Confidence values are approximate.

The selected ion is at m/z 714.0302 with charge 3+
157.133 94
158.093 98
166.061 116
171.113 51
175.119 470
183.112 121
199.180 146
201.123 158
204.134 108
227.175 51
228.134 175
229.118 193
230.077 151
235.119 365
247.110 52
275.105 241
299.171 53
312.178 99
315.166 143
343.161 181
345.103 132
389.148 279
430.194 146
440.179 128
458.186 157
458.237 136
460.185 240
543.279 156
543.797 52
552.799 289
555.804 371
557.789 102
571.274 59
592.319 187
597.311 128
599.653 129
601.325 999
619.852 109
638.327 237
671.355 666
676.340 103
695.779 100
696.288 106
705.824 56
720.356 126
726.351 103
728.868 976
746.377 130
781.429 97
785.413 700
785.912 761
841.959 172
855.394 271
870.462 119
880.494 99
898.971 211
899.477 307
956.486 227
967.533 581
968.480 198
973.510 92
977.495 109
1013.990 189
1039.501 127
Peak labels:
- y1, 175.12
- y4, 458.24
- y10²⁺, 555.80
- y11²⁺, 619.85
- y12²⁺, 671.36
- y13²⁺, 728.87
- y14²⁺, 785.41
- y15²⁺, 841.96
- y16²⁺, 870.46
- y17²⁺, 898.97
- y17³⁺, 599.65
- y18²⁺, 956.49
- y19²⁺, 1013.99
- y19³⁺, 676.34
- b2, 229.12
- b5, 458.19
- b6, 571.27
- b14²⁺, 720.36
- y1-NH3, 158.09
- y5-NH3, 597.31
- b5-H2O, 440.18
- a2, 201.12
- a5, 430.19
- a6, 543.28
- GGL internal, 228.13
- DGG internal, 230.08
- DGGL internal, 343.16
- DDGG internal, 345.10
- y14²⁺ M+1, 785.91
- y17²⁺ M+1, 899.48
Candidate: LDDGGLIDCKPVNVSRPGER
Estimated probability: 0.99
Modifications: none | Theoretical neutral mass: 2139.0743 Da | Precursor mass error: -2.6 ppm | Matched intensity: 56% | Backbone bonds with an ion: 13 of 19 | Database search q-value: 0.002 | Order not shown by the fragments: P11-V14, S15-R16, P17-E19

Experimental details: The study covers Alteromonas macleodii and Ruegeria pomeroyi DSS-3. The sample: strain: DSS-3; material: cells; medium: acetate. Enzyme used for proteolysis: trypsin. Acquired on Orbitrap Fusion.